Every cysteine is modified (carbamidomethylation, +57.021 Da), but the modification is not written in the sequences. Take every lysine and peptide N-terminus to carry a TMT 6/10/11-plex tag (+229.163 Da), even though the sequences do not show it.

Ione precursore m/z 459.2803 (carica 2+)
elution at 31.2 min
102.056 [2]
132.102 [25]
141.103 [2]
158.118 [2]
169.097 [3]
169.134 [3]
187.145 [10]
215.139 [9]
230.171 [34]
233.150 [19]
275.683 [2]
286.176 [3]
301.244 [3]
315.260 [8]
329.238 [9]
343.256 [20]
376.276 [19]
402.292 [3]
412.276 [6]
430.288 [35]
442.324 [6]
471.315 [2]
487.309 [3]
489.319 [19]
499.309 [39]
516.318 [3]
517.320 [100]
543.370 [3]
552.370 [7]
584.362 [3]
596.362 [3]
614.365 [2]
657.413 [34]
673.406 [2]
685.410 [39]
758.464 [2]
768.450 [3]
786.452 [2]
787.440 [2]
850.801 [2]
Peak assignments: y1 +L 132.10, y2 +T 233.15, b1 +L 343.26, b2 +S 430.29, b3 +S 517.32, b5 +PA 685.41, b6 +T 786.45, y2-H2O 215.14, y3-H2O 286.18, b2-H2O 412.28, b3-H2O 499.31, b4-H2O 596.36, b6-H2O 768.45, a1 315.26, a2 402.29, a5 657.41, a6 758.46, int(PA-CO) 141.10, int(PA) 169.10, cleaved tag 230.17
Peptide call: LSSPATL
Confidence: 99%
Mods: only the fixed ones; Chemical formula: C38[13C]4H73N8[15N]O13; Calculated monoisotopic mass: 916.5432 Da; Bond coverage: 5 of 6; Protein: Trypsin (P00761); Location: 98-104; Specificity: one end was not made by the enzyme

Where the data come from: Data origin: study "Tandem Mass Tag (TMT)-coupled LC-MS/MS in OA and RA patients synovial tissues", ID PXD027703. Sample from Homo sapiens. Experimental condition: run type: fraction series; material: synovial tissue; mixed groups: rheumatoid arthritis pools and osteoarthritis pools; extract: high pH reversed-phase peptide fraction. Cleaved with trypsin. Precursors were fragmented using HCD; instrument: Q Exactive.